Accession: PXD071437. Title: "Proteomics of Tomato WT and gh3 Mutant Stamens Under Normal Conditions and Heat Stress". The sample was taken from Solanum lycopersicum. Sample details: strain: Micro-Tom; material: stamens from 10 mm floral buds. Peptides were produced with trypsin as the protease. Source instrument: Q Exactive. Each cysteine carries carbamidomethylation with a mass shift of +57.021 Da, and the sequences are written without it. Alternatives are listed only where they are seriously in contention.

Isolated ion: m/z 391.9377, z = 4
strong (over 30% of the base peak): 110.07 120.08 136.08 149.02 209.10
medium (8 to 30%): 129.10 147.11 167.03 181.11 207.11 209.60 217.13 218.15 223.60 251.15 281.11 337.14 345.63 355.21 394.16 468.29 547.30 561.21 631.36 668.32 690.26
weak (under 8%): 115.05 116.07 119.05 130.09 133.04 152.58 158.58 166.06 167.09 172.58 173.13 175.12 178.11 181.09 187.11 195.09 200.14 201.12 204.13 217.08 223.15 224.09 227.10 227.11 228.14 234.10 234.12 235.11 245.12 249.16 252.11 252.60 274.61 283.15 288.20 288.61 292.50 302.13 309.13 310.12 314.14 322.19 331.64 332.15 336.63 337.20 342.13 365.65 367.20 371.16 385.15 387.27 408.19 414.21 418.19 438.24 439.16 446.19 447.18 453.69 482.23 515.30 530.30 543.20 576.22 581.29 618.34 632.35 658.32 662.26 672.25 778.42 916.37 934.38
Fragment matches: 147.11 -> y1; 218.15 -> y2; 355.21 -> y3; 178.11 -> y3^2; 468.29 -> y4; 631.36 -> y5; 778.42 -> y6; 438.24 -> y7^2; 292.50 -> y7^3; 115.05 -> b2; 252.11 -> b3; 309.13 -> b4; 446.19 -> b5; 223.60 -> b5^2; 561.21 -> b6; 281.11 -> b6^2; 690.26 -> b7; 345.63 -> b7^2; 394.16 -> b8^2; 934.38 -> b9; 129.10 -> y1-H2O; 130.09 -> y1-NH3; 200.14 -> y2-H2O; 201.12 -> y2-NH3; 337.20 -> y3-H2O; 234.10 -> b3-H2O; 543.20 -> b6-H2O; 672.25 -> b7-H2O; 336.63 -> b7-H2O^2; 385.15 -> b8-H2O^2; 916.37 -> b9-H2O; 418.19 -> a5; 167.09 -> internal-GH-CO; 181.11 -> internal-HA-CO; 195.09 -> internal-GH; 209.10 -> internal-HA; 223.15 -> internal-IH-CO; 227.10 -> internal-EP; 251.15 -> internal-IH; 310.12 -> internal-GHD; 322.19 -> internal-IHA; 332.15 -> internal-HGH; 342.13 -> internal-DEP; 408.19 -> internal-PFY; 414.21 -> internal-YIH; 439.16 -> internal-GHDE; 447.18 -> internal-HGHD; 110.07 -> immonium H; 120.08 -> immonium F; 136.08 -> immonium Y
Best candidate: GGHGHDEPFYIHAK (99%)
Modifications: none
Calculated monoisotopic mass: 1563.7219 Da
Bonds covered: 12 of 13
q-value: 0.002
Species: Solanum lycopersicum
Measured neutral mass: 1563.722 Da
Specificity: one end was not made by the enzyme